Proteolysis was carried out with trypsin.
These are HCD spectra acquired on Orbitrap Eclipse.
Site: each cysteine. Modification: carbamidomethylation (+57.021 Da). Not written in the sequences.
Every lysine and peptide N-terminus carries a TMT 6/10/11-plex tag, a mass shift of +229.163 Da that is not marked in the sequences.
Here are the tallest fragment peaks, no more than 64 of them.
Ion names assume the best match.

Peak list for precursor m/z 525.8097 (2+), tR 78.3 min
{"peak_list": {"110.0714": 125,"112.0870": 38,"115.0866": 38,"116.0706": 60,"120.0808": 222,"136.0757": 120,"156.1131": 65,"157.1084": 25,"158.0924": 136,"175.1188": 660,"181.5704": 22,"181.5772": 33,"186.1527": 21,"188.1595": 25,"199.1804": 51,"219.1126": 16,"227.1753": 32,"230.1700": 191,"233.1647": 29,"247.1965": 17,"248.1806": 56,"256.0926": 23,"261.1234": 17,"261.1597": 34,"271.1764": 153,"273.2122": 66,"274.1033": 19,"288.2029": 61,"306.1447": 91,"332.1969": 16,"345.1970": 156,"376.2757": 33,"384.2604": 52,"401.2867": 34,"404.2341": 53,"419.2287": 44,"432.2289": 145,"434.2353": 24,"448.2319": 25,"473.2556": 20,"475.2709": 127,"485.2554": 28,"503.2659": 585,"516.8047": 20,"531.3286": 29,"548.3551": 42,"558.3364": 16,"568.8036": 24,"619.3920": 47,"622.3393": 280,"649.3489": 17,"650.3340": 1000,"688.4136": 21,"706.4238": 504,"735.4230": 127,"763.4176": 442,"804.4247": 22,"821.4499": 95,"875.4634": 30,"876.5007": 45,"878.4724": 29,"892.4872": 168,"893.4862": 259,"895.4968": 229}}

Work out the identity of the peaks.
y1 175.12; y2 288.20; y3 401.29; y4 548.36; y5 619.39; y6 706.42; b1 345.20; b2 432.23; b3 503.27; b4 650.33; b5 763.42; b6 876.50; y1-H2O 157.11; y1-NH3 158.09; y2-NH3 271.18; y3-NH3 384.26; y4-NH3 531.33; y6-H2O 688.41; b3-H2O 485.26; a2 404.23; a3 475.27; a4 622.34; a5 735.42; prec-H2O++ 516.80; LL-CO internal 199.18; AF internal 219.11; LL internal 227.18; FL-CO internal 233.16; FL internal 261.16; SAF internal 306.14; AFL internal 332.20; SAFL internal 419.23; Imm-R-NH3 112.09; Imm-F 120.08; cleaved tag 230.17

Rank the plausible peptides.
DSAFLLR (confidence 99%)